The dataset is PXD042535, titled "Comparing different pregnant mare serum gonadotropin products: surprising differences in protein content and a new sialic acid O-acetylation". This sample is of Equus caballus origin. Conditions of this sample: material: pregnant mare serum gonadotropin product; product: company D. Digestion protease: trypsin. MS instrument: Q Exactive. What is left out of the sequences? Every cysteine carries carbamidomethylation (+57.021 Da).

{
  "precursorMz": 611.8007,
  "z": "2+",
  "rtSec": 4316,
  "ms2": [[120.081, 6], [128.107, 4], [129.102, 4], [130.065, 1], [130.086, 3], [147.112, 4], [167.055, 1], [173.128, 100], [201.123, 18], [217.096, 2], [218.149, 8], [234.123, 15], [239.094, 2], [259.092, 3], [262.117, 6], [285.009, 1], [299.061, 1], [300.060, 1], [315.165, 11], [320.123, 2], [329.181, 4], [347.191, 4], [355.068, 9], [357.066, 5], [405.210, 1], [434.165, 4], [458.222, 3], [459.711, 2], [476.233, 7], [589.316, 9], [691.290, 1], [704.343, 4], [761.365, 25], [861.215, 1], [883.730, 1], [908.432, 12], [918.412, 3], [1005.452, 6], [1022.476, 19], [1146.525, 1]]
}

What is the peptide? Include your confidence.
SINFGDIEEAK - confident

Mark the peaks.
120.081 is immonium F, 129.102 is y1-H2O, 130.086 is y1-NH3, 147.112 is y1, 173.128 is a2, 201.123 is b2, 218.149 is y2, 234.123 is internal NF-CO, 259.092 is internal EE, 262.117 is internal NF, 315.165 is b3, 320.123 is internal FGD, 329.181 is y3-H2O, 347.191 is y3, 434.165 is internal NFGD, 458.222 is y4-H2O, 476.233 is y4, 589.316 is y5, 704.343 is y6, 761.365 is y7, 908.432 is y8, 1005.452 is b9, 1022.476 is y9

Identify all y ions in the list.
y1, y2, y3, y4, y5, y6, y7, y8 and y9.

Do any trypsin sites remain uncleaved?
None.

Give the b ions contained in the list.
b2, b3 and b9.

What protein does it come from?
Alpha-1-antitrypsin (Spi2-13, B5BV12), residues 171 to 181; it is shared, with other genes numbering 1.